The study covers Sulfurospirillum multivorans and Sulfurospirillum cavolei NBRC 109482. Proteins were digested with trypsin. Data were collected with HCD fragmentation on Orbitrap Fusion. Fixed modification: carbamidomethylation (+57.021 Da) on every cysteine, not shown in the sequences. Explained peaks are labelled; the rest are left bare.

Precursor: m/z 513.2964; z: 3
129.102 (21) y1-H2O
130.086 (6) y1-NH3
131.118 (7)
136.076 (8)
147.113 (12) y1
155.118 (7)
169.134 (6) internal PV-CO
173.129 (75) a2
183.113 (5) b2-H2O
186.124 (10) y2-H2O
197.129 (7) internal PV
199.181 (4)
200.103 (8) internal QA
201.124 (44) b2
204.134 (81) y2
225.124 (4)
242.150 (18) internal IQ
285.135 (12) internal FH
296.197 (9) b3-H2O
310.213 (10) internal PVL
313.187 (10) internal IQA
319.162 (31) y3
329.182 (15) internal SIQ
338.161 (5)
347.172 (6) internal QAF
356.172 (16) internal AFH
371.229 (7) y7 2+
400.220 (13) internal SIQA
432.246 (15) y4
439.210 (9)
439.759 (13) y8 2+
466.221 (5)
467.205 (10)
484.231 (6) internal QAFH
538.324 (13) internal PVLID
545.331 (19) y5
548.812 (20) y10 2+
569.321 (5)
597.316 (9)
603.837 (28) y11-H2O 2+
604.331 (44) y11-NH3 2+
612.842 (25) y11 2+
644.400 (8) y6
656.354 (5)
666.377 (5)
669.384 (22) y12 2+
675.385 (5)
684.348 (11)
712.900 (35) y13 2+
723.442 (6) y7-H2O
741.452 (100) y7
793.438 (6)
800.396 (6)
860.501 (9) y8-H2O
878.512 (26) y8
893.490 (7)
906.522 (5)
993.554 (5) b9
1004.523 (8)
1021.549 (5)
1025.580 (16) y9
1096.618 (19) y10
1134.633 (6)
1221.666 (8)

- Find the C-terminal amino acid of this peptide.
  K (lysine).

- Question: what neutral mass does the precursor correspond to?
  The m/z less the proton mass (1.00728), all multiplied by 3, is 1536.867 Da.

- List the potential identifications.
  LSIQAFHPVLIDGK, 99%

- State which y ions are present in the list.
  y1, y2, y3, y4, y5, y6, y7, y8, y9, y10, y11, y12 and y13.